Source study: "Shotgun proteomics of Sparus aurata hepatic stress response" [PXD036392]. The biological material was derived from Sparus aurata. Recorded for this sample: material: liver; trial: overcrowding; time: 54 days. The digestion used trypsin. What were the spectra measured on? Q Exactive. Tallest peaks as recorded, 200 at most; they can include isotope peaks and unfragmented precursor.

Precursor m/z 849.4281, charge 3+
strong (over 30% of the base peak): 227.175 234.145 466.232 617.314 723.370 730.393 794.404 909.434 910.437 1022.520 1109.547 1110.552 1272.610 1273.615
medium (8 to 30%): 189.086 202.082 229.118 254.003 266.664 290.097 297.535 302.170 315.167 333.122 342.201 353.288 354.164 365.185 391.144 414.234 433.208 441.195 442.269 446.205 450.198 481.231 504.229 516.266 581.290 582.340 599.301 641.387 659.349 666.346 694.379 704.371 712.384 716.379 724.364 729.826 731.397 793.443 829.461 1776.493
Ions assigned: 234.15 (y2+ +SK), 365.19 (y3+ +M), 466.23 (y4+ +T), 666.35 (y6+ +SL), 723.37 (y7+ +G), 794.40 (y8+ +A), 909.43 (y9+ +D), 1022.52 (y10+ +L), 1109.55 (y11+ +S), 1272.61 (y12+ +Y), 189.09 (b2+ +TS), 391.14 (b4+ +SD), 504.23 (b5+ +L), 617.31 (b6+ +L), 730.39 (b7+ +L), 829.46 (b8+ +V), 599.30 (b6-H2O+), 712.38 (b7-H2O+), 202.08 (internal SN), 227.18 (internal LL), 229.12 (internal DL), 290.10 (internal SSD), 302.17 (internal SLT), 315.17 (internal SNL), 333.12 (internal MSN), 342.20 (internal DLL), 433.21 (internal SLTM), 446.21 (internal MSNL), 731.40 (b7+ 13C), 910.44 (y9+ 13C), 1110.55 (y11+ 13C), 1273.62 (y12+ 13C)
Putative peptide: TSSDLLLVMSNLYSLDAGSLTMSK
Certainty: 99%
Mass error: -1.2 ppm; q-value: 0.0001; Protein match: UTP--glucose-1-phosphate uridylyltransferase (UGP2, A0A671WT44); Taxon: Sparus aurata; Observed mass: 2545.262 Da; Residues the ladder does not order: T1-S2, S3-D4, M9-L12, S19-L20, S23-K24